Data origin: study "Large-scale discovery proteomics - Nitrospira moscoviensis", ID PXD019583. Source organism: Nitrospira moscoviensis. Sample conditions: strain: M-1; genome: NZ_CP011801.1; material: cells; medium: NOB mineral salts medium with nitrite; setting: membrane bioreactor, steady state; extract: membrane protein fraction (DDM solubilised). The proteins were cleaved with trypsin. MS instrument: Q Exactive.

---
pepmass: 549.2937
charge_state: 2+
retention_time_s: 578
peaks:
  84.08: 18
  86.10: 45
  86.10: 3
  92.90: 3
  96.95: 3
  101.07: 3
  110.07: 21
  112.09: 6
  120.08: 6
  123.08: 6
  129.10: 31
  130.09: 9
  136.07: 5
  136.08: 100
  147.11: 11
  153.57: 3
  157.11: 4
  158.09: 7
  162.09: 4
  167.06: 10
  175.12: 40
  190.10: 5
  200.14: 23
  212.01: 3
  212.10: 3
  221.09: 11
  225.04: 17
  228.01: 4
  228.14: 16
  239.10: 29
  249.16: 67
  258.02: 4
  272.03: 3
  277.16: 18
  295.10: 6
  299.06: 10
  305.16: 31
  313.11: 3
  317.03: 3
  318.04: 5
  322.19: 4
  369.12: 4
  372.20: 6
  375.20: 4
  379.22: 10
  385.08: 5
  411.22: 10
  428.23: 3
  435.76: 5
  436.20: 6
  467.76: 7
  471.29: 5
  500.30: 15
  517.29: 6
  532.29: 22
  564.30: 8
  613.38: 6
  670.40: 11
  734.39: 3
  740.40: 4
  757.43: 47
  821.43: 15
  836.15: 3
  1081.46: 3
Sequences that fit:
1) YLSGIKNM[Oxidation]R: firm
PTMs: oxidation on M8; Calculated mass: 1096.5699 Da; Mass error: +2.7 ppm; Matched intensity: 57%; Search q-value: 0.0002
Fragment ions:
  136.08 imm Y
  249.16 a2
  757.43 y7-CH4SO
  86.10 imm L/I
  175.12 y1
  277.16 b2
  84.08 imm K-NH3
  821.43 y7
  500.30 y4-CH4SO
  670.40 y6-CH4SO
  379.22 y7-CH4SO++
  411.22 y7++
  564.30 y4
  158.09 y1-NH3
  467.76 y8++
  372.20 y3-CH4SO
  517.29 parent-CH4SO++
  613.38 y5-CH4SO
  436.20 y3
  112.09 imm R-NH3
  435.76 y8-CH4SO++
  157.11 y1-H2O
  734.39 y6